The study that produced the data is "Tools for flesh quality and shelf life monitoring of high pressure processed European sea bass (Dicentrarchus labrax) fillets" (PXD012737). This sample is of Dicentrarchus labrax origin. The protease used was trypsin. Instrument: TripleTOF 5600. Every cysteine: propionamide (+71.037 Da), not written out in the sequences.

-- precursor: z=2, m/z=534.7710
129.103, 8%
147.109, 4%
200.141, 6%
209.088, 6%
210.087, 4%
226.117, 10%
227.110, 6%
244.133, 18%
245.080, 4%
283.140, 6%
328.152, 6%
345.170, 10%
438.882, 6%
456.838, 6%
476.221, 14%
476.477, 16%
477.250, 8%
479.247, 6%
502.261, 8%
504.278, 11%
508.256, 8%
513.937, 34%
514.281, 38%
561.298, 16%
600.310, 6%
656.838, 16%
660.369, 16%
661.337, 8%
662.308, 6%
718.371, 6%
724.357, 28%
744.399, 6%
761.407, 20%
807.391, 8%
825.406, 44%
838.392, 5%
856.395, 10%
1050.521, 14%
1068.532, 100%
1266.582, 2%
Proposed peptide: DKTYGPM(+15.99)LK
Estimated confidence: 99%
Modified residues: oxidation on M7; Elemental formula: C47H77N11O15S; Matched intensity: 34%; Cleavages seen: 7 of 8; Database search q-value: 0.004
Fragment annotation:
- 147.109: y1
- 504.278: y4
- 561.298: y5
- 724.357: y6
- 825.406: y7
- 477.250: y8++
- 345.170: b3
- 662.308: b6
- 244.133: y4-NH3++
- 761.407: y7-CH4SO
- 807.391: y7-H2O
- 226.117: b2-H2O
- 328.152: b3-NH3